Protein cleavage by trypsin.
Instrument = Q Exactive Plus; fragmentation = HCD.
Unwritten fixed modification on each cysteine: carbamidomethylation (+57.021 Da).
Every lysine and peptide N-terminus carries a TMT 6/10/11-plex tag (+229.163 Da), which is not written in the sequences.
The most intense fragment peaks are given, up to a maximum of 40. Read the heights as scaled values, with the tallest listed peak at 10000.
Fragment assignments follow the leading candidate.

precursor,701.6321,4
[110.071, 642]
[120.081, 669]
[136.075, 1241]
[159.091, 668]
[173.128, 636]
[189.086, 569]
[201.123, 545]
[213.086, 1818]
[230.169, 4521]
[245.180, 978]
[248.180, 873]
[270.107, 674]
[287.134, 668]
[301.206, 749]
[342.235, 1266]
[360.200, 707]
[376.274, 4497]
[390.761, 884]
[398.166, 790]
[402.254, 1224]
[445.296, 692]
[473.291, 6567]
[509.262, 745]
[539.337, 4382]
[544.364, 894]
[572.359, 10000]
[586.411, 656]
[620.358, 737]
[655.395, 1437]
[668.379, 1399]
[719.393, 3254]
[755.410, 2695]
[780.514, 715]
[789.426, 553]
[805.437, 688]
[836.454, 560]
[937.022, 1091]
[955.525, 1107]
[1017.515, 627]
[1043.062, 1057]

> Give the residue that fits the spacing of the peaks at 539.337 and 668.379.
The residue matching the gap of 129.042 is glutamate (E), residue mass 129.043.

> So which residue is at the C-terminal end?
K, lysine.

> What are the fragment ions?
immonium F = 120.081; immonium Y = 136.075; internal IS-CO = 173.128; internal IS = 201.123; internal PD = 213.086; whole tag = 230.169; internal PDG = 270.107; b1 = 301.206; y1 = 376.274; internal PDGQ = 398.166; b2 = 402.254; a3 = 445.296; b3 = 473.291; y2 = 539.337; a4 = 544.364; b4 = 572.359; internal FKD = 620.358; b5-CH4SO = 655.395; y3 = 668.379; b5 = 719.393; y4 = 755.410; y12^2 = 937.022; y6 = 955.525; y14^2 = 1043.062

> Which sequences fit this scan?
ATAVM(ox)PDGQFKDISLSEYK (very strong)

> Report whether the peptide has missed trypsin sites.
Missed after K11; count 1.

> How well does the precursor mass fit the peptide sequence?
By calculation the m/z is 701.6343, which means an error of -3.2 ppm.

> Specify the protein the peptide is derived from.
Peroxiredoxin-1 (Prdx1, P35700), residues 17 to 35.